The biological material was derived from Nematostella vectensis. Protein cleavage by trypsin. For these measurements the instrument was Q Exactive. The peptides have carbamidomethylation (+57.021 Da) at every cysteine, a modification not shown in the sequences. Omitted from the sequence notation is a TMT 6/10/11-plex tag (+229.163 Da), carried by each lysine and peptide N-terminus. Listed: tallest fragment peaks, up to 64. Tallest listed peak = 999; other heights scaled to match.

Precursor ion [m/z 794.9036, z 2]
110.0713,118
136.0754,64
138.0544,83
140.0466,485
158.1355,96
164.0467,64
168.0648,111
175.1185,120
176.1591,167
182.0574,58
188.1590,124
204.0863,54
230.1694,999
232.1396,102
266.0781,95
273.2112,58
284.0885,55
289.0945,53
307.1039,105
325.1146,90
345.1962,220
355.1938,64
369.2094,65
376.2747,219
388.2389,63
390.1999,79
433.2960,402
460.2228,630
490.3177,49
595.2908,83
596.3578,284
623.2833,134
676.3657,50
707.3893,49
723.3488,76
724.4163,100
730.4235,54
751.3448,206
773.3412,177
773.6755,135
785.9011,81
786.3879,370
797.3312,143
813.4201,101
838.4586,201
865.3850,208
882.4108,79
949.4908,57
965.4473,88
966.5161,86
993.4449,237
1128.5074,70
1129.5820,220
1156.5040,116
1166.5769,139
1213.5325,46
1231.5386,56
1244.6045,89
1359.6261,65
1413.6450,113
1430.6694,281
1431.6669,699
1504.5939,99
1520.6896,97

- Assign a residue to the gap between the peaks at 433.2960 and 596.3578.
  The separation is 163.0618, consistent with tyrosine (Y) at residue mass 163.0633.

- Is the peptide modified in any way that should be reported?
  No modification to report.

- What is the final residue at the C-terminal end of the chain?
  Lysine, K.

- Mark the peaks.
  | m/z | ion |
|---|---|
| 376.2747 | y1 +K |
| 433.2960 | y2 +G |
| 596.3578 | y3 +Y |
| 724.4163 | y4 +Q |
| 838.4586 | y5 +N |
| 966.5161 | y6 +Q |
| 1129.5820 | y7 +Y |
| 1244.6045 | y8 +D |
| 345.1962 | b1 +D |
| 460.2228 | b2 +D |
| 623.2833 | b3 +Y |
| 751.3448 | b4 +Q |
| 865.3850 | b5 +N |
| 993.4449 | b6 +Q |
| 1156.5040 | b7 +Y |
| 1213.5325 | b8 +G |
| 707.3893 | y4-NH3 |
| 949.4908 | y6-NH3 |
| 595.2908 | a3 |
| 723.3488 | a4 |
| 965.4473 | a6 |
| 1128.5074 | a7 |
| 785.9011 | prec-H2O²⁺ |
| 786.3879 | prec-NH3²⁺ |
| 136.0754 | imm. Y |
| 230.1694 | whole tag |

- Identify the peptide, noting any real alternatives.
  DDYQNQYGK (0.99)

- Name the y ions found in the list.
  y1, y2, y3, y4, y5, y6, y7 and y8.

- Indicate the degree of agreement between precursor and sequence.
  Calculated m/z 794.9040 implies an error of -0.5 ppm.

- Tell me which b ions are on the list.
  b1, b2, b3, b4, b5, b6, b7 and b8.